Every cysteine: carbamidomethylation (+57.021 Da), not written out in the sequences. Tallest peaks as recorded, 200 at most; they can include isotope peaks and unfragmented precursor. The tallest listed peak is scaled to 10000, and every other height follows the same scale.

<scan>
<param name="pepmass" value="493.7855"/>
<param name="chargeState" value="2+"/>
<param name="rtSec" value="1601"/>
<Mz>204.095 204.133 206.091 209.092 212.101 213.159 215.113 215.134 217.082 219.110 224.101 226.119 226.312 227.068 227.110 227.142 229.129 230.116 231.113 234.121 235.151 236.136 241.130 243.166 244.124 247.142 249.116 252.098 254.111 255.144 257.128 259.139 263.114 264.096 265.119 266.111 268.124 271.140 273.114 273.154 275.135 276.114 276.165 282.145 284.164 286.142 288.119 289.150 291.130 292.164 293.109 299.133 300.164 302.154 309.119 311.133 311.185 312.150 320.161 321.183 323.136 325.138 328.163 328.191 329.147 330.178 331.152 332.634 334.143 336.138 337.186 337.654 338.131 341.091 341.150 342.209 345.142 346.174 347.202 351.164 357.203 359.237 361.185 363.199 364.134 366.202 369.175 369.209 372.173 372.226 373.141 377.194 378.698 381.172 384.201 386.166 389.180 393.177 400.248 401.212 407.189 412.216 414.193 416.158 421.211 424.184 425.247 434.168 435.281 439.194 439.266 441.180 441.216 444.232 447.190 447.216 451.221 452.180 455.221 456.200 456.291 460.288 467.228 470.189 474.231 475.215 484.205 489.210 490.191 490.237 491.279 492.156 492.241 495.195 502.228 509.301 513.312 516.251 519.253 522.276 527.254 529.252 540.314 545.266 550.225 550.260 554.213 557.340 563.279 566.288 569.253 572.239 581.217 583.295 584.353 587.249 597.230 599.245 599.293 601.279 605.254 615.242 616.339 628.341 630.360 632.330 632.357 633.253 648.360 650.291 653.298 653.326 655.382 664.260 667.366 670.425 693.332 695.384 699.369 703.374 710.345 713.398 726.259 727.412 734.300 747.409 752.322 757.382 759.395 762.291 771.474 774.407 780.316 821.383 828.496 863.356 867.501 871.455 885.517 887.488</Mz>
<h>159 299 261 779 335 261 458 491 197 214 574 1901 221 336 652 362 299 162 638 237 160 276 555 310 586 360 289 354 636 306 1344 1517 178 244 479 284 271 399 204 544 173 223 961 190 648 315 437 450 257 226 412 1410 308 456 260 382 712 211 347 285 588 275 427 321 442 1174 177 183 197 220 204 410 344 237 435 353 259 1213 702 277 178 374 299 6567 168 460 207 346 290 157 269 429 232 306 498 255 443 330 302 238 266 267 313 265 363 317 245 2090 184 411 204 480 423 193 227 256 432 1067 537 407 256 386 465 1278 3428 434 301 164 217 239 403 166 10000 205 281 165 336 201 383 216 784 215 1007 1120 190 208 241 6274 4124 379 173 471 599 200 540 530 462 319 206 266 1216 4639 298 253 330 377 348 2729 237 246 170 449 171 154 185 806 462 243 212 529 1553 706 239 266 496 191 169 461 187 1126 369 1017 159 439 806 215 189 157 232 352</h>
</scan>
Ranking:
* TGGTLPITAR (98%)
Mass error: +0.8 ppm
Backbone bonds with an ion: 7 of 9
Order not fixed by the main ion series: T8-R10
Peak labels: y2-NH3 = 229.129, b4-H2O = 299.133, y3-NH3 = 330.178, y3 = 347.202, b5-H2O = 412.216, y4 = 460.288, y5-NH3 = 540.314, y5 = 557.340, y6 = 670.425, y7 = 771.474, y8 = 828.496, y9-H2O = 867.501, y9 = 885.517

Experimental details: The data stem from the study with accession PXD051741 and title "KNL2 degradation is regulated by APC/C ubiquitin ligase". The sample under study is from Arabidopsis thaliana. Sample conditions: extract: IgG bead affinity purification, in-gel tryptic digest. Enzyme: trypsin. Data were collected on maXis.